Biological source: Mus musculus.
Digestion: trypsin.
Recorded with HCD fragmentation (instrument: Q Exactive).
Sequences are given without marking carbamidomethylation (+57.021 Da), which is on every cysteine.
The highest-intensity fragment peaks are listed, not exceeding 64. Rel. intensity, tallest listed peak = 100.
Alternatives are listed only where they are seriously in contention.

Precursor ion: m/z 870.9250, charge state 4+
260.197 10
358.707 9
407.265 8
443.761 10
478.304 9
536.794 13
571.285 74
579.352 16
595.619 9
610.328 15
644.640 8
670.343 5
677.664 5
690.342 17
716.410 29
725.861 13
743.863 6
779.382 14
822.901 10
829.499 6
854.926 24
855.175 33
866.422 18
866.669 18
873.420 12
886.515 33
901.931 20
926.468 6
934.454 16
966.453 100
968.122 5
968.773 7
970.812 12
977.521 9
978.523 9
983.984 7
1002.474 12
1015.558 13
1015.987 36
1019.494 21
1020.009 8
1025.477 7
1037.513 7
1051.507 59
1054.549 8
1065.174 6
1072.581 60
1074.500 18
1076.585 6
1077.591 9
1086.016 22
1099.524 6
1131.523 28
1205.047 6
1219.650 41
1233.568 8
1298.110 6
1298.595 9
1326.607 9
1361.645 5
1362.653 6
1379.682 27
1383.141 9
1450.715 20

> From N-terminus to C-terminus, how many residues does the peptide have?
Length: 31 residues.

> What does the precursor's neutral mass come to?
3479.671 Da, found by subtracting 1.00728 from the m/z and multiplying the difference by 4.

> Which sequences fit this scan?
LRDADPILRCEM[Oxidation]ASTGEVACFGEGIHTAFLK (confident, 99%)

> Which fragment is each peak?
| m/z | ion |
|---|---|
| 260.197 | y_2 |
| 407.265 | y_3 |
| 478.304 | y_4 |
| 579.352 | y_5 |
| 716.410 | y_6 |
| 358.707 | y_6++ |
| 829.499 | y_7 |
| 886.515 | y_8 |
| 443.761 | y_8++ |
| 1015.558 | y_9 |
| 1072.581 | y_10 |
| 536.794 | y_10++ |
| 1219.650 | y_11 |
| 610.328 | y_11++ |
| 1379.682 | y_12 |
| 690.342 | y_12++ |
| 1450.715 | y_13 |
| 725.861 | y_13++ |
| 970.812 | y_26+++ |
| 571.285 | b_5 |
| 670.343 | b_11++ |
| 743.863 | b_12++ |
| 779.382 | b_13++ |
| 822.901 | b_14++ |
| 873.420 | b_15++ |
| 901.931 | b_16++ |
| 966.453 | b_17++ |
| 644.640 | b_17+++ |
| 1015.987 | b_18++ |
| 677.664 | b_18+++ |
| 1051.507 | b_19++ |
| 1131.523 | b_20++ |
| 1205.047 | b_21++ |
| 1233.568 | b_22++ |
| 1326.607 | b_24++ |
| 1383.141 | b_25++ |
| 968.122 | b_26+++ |
| 1025.477 | b_28+++ |
| 1074.500 | b_29+++ |
| 1362.653 | y_12-NH3 |
| 854.926 | precursor-CH4SO++++ |
| 866.422 | precursor-H2O++++ |
| 866.669 | precursor-NH3++++ |
| 855.175 | precursor-CH4SO++++ isotope |

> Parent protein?
Carbamoyl-phosphate synthase [ammonia], mitochondrial (Cps1, Q8C196), residues 1318 to 1348.

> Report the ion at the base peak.
m/z 966.453, ion b_17++, the first 17 residues (LRDADPILRCEMASTGE), charge 2+.

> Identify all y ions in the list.
y2, y3, y4, y5, y6, y7, y8, y9, y10, y11, y12, y13 and y26.